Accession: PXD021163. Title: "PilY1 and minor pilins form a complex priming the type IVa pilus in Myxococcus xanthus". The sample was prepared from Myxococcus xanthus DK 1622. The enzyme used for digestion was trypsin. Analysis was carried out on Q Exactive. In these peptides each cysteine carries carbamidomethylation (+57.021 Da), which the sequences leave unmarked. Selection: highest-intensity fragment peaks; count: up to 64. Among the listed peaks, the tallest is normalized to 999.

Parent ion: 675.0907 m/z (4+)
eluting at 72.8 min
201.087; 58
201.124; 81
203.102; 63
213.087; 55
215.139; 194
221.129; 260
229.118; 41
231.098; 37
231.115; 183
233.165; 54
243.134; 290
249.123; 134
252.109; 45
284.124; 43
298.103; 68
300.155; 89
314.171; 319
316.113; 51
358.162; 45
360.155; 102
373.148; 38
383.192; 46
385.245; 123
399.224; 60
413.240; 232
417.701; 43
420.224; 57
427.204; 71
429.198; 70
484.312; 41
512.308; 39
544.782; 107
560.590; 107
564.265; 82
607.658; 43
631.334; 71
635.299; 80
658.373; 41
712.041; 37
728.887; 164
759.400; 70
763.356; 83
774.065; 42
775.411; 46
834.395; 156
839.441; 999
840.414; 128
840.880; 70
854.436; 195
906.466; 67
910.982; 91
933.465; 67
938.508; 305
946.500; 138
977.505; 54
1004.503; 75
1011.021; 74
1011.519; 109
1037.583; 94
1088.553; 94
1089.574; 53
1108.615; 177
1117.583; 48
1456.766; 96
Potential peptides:
* FTEADLEALGGHPELLAVAQAHHDR	firm, 99%
Modified residues: none
Explained intensity: 40%
Cleavages seen: 16 of 24
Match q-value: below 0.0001
Source protein: arsenite-transporting ATPase (MXAN_5817, Q1D069)
Species: Myxococcus xanthus
Residues the ladder does not order: F1-T2, A4-D5, G10-H12, P13-L15, H23-R25
Annotated peaks:
201.087; 58 <unassigned>
201.124; 81 <unassigned>
203.102; 63 <unassigned>
213.087; 55 <unassigned>
215.139; 194 <unassigned>
221.129; 260 <a2>
229.118; 41 <unassigned>
231.098; 37 <unassigned>
231.115; 183 <b2-H2O>
233.165; 54 <unassigned>
243.134; 290 <unassigned>
249.123; 134 <b2>
252.109; 45 <internal GGH>
284.124; 43 <unassigned>
298.103; 68 <internal EAD-H2O>
300.155; 89 <internal ADL>
314.171; 319 <unassigned>
316.113; 51 <internal EAD>
358.162; 45 <internal DLE>
360.155; 102 <b3-H2O>
373.148; 38 <unassigned>
383.192; 46 <unassigned>
385.245; 123 <unassigned>
399.224; 60 <unassigned>
413.240; 232 <unassigned>
417.701; 43 <y7^2+>
420.224; 57 <unassigned>
427.204; 71 <y3>
429.198; 70 <internal EADL>
484.312; 41 <unassigned>
512.308; 39 <unassigned>
544.782; 107 <unassigned>
560.590; 107 <unassigned>
564.265; 82 <y4>
607.658; 43 <y17^3+>
631.334; 71 <y18^3+>
635.299; 80 <y5>
658.373; 41 <unassigned>
712.041; 37 <y20^3+>
728.887; 164 <y13^2+>
759.400; 70 <unassigned>
763.356; 83 <y6>
774.065; 42 <y22^3+>
775.411; 46 <unassigned>
834.395; 156 <y7>
839.441; 999 <unassigned>
840.414; 128 <unassigned>
840.880; 70 <unassigned>
854.436; 195 <y16^2+>
906.466; 67 <unassigned>
910.982; 91 <y17^2+>
933.465; 67 <y8>
938.508; 305 <unassigned>
946.500; 138 <y18^2+>
977.505; 54 <unassigned>
1004.503; 75 <y9>
1011.021; 74 <y19^2+>
1011.519; 109 <y19^2+ 13C>
1037.583; 94 <unassigned>
1088.553; 94 <unassigned>
1089.574; 53 <unassigned>
1108.615; 177 <unassigned>
1117.583; 48 <y10>
1456.766; 96 <y13>
Further peaks fit a co-eluting peptide: LEAVVPYLGYAR/2 at m/z 675.87, with 243.134 -> b2, 314.171 -> b3, 413.240 -> b4, 512.308 -> b5, 839.441 -> y7, 938.508 -> y8, 1037.583 -> y9, 1108.615 -> y10